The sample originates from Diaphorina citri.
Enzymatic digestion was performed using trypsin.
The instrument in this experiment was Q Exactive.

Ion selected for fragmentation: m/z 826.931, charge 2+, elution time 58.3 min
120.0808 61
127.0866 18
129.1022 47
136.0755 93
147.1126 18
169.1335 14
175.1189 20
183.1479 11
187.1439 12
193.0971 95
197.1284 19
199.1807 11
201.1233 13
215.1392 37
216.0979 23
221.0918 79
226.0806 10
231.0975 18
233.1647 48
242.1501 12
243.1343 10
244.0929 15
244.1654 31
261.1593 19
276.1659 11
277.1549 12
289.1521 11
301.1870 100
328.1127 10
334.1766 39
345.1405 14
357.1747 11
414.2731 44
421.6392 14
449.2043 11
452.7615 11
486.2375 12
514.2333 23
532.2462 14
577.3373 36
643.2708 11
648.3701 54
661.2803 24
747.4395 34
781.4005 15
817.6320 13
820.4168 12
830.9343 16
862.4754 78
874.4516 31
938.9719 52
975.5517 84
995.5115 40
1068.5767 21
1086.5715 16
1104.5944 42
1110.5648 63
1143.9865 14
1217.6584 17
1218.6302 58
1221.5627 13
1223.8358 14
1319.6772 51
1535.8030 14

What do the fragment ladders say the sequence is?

The neutral mass calculated from the precursor m/z 826.931 and charge 2+ is 1651.847 Da.

y series (read from the C-terminus; start 19.018, water plus a proton):
y1 147.1126: +128.0948 = K
y2 244.1654: +97.0528 = P
y3 301.1870: +57.0216 = G
y4 414.2731: +113.0861 = L/I
y5 577.3373: +163.0642 = Y
y6 648.3701: +71.0328 = A
y7 747.4395: +99.0694 = V
y8 862.4754: +115.0359 = D
y9 975.5517: +113.0763 = L/I
y10 1104.5944: +129.0427 = E
y11 1218.6302: +114.0358 = N
y12 1319.6772: +101.0470 = T
Gap between the last y ion and the whole peptide (MH+): 333.18 = a gap that this step does not resolve

From a start of one proton (1.007), the b ions read from the N-terminal end:
b2 221.0918: +220.0845 = possibly G + Y (order not shown)
b3 334.1766: +113.0848 = L/I

What the steps support is [220.0845]LTNELDVAYLGPK; they leave the rest open. L = Leu or Ile.

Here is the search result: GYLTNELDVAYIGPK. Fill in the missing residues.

The gap of 220.0845 is GY, calculated 220.085.
The whole peptide comes to 1651.846 Da, against 1651.847 measured.

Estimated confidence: 99%
Interpreted peaks: 147.1126 = y1, 244.1654 = y2, 301.1870 = y3, 414.2731 = y4, 577.3373 = y5, 648.3701 = y6, 747.4395 = y7, 862.4754 = y8, 975.5517 = y9, 1104.5944 = y10, 1218.6302 = y11, 1319.6772 = y12, 221.0918 = b2, 334.1766 = b3, 129.1022 = y1-H2O, 1086.5715 = y10-H2O, 532.2462 = b5-NH3, 661.2803 = b6-NH3, 193.0971 = a2, 187.1439 = internal LT-CO, 197.1284 = internal LT-H2O, 215.1392 = internal LT, 216.0979 = internal TN, 226.0806 = internal NE-H2O, 243.1343 = internal EL, 244.0929 = internal NE, 277.1549 = internal YL, 345.1405 = internal TNE, 357.1747 = internal NEL, 449.2043 = internal DVAY, 136.0755 = imm(Y)